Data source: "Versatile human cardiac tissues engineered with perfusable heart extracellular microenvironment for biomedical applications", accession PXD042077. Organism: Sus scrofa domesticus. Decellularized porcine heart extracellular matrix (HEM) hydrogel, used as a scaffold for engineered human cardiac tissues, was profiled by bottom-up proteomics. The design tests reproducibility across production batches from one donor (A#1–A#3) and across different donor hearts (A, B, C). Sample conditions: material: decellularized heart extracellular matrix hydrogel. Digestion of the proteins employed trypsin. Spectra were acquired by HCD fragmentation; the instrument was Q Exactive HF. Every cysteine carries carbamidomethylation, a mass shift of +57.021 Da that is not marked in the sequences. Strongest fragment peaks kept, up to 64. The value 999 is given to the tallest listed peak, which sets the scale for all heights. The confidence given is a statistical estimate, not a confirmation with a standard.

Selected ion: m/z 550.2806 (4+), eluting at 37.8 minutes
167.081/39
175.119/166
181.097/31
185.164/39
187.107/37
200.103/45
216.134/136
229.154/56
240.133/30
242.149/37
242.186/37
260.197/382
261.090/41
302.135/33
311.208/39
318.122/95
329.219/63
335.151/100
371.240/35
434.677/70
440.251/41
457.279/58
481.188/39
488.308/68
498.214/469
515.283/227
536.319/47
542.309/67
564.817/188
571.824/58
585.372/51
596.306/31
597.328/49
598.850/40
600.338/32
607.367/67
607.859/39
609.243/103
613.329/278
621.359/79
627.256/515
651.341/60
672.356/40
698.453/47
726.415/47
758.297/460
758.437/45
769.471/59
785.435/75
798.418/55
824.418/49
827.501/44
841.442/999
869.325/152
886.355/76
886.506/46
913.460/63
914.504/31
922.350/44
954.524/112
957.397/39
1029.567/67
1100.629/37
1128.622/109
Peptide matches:
1. SKIQKLESDVLAQMEYCR, probability 0.99
Theoretical neutral mass: 2197.0871 Da
Share of listed intensity explained: 54%
Backbone bonds with an ion: 15 of 17
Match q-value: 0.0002
Neutral mass: 2197.093 Da
Assigned peaks:
175.119,y1
335.151,y2
498.214,y3
627.256,y4
758.297,y5
886.355,y6
957.397,y7
216.134,b2
329.219,b3
457.279,b4
585.372,b5
698.453,b6
827.501,b7
1029.567,b9
515.283,b9^2+
1128.622,b10
564.817,b10^2+
621.359,b11^2+
318.122,y2-17
481.188,y3-17
609.243,y4-18
869.325,y6-17
434.677,y6-18^2+
311.208,b3-18
440.251,b4-17
1100.629,a10
200.103,internal AQ
242.149,internal IQ
242.186,internal KI
261.090,internal ME
302.135,internal SDV